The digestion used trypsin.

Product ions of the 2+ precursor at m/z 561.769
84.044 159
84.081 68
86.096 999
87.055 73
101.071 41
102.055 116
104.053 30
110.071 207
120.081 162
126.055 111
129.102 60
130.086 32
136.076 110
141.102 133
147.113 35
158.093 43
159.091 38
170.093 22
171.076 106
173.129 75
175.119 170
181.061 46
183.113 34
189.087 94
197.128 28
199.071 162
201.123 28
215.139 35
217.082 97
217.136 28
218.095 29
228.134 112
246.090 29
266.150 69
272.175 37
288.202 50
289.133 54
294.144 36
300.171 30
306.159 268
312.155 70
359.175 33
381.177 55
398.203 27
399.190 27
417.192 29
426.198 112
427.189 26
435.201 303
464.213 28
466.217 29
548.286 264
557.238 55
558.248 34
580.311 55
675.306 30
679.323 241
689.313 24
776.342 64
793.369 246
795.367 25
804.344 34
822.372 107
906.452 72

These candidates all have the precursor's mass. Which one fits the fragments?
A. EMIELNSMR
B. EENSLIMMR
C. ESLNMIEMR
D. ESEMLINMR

Option C, ESLNMIEMR. Matched b and y fragment ions: 2 for A, 2 for B, 8 for C and 4 for D.

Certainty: almost certain, 99%
Labelled peaks: 84.044: imm. E-H2O | 86.096: imm. L/I | 87.055: imm. N | 102.055: a1 | 104.053: imm. M | 158.093: y1-NH3 | 173.129: internal-SL-CO | 175.119: y1 | 183.113: internal-SL-H2O | 189.087: a2 | 199.071: b2-H2O | 201.123: internal-SL | 217.082: b2 | 218.095: internal-NM-CO | 228.134: internal-LN | 246.090: internal-NM | 289.133: y2-NH3 | 306.159: y2 | 312.155: b3-H2O | 359.175: internal-LNM | 417.192: y3-H2O | 426.198: b4-H2O | 435.201: y3 | 548.286: y4 | 557.238: b5-H2O | 679.323: y5 | 776.342: y6-NH3 | 793.369: y6 | 906.452: y7